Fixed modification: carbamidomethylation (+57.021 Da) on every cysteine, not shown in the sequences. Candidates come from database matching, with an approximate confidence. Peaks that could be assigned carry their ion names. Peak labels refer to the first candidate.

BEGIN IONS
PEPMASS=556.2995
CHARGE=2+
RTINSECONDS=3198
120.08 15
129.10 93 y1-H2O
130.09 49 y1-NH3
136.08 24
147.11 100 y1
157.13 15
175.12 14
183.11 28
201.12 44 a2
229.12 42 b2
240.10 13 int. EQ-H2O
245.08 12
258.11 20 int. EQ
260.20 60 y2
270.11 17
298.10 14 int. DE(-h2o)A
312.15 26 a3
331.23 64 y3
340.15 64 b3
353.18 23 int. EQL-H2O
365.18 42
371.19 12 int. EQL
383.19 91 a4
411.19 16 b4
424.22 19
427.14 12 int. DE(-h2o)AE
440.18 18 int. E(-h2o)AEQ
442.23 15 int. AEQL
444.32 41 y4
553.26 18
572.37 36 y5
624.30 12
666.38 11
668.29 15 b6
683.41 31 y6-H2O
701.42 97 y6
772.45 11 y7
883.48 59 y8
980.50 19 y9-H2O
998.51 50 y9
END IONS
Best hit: LDE(-h2o)AEQLALK
Assignment confidence: about even, 45%
Alternatives: LDE(-h2o)AEQIALK [about even, 45%]
Precursor neutral mass: 1110.584 Da

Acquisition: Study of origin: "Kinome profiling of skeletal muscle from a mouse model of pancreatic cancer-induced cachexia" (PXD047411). The specimen is from Mus musculus. Digestion was done with trypsin. Instrument: Q Exactive HF (fragmentation by HCD).